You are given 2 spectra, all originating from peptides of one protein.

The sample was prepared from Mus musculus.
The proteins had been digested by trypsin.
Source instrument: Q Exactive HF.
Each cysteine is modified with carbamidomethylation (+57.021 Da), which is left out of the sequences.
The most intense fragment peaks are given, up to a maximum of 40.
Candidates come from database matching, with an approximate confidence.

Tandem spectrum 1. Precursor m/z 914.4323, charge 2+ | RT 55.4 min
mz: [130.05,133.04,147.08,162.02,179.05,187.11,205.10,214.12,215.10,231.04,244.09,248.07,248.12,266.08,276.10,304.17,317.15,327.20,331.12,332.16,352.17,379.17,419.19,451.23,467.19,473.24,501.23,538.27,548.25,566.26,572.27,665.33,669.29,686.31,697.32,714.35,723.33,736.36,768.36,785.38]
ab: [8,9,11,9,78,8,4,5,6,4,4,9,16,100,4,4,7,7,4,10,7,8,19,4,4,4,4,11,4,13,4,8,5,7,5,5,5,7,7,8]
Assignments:
- 179.05: y1 +C
- 266.08: y2 +S
- 379.17: y3 +I
- 215.10: b2 +DV
- 419.19: b4 +FG
- 566.26: b5 +F
- 665.33: b6 +V
- 736.36: b7 +A
- 248.07: y2-18
- 548.25: b5-18
- 187.11: a2
- 538.27: a5
- 205.10: internal FG
- 214.12: internal NV
- 244.09: internal DQ
- 304.17: internal VFG
- 327.20: internal LNV
- 331.12: internal SDQ
- 352.17: internal FGF
- 451.23: internal VFGF
- 133.04: Imm-C(cam)
Candidate: DVFGFVAGSDQLNVISC
Probability: 99%

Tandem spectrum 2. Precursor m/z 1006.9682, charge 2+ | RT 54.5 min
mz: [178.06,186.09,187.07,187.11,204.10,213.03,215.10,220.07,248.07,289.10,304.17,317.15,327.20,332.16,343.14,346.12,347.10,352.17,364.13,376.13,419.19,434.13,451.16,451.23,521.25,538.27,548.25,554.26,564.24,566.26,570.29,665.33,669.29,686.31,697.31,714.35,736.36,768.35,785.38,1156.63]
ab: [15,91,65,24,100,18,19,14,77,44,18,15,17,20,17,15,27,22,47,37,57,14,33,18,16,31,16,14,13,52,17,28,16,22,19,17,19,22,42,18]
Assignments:
- 204.10: y2 +QG
- 364.13: y3 +C
- 451.16: y4 +S
- 564.24: y5 +I
- 215.10: b2 +DV
- 419.19: b4 +FG
- 566.26: b5 +F
- 665.33: b6 +V
- 736.36: b7 +A
- 186.09: y2-18
- 187.07: y2-17
- 346.12: y3-18
- 347.10: y3-17
- 434.13: y4-17
- 548.25: b5-18
- 187.11: a2
- 538.27: a5
- 220.07: internal SC-28
- 248.07: internal SC
- 289.10: internal CQ
- 304.17: internal VFG
- 327.20: internal LNV
- 352.17: internal FGF
- 376.13: internal SCQ
- 451.23: internal VFGF
Candidate: DVFGFVAGSDQLNVISCQG
Probability: 99%

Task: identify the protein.
Collagen alpha-1(VI) chain (Col6a1, Q04857).

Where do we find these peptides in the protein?
DVFGFVAGSDQLNVISC (757-773), DVFGFVAGSDQLNVISCQG (757-775).

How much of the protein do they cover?
Out of 1025 residues, 19; that is 2%.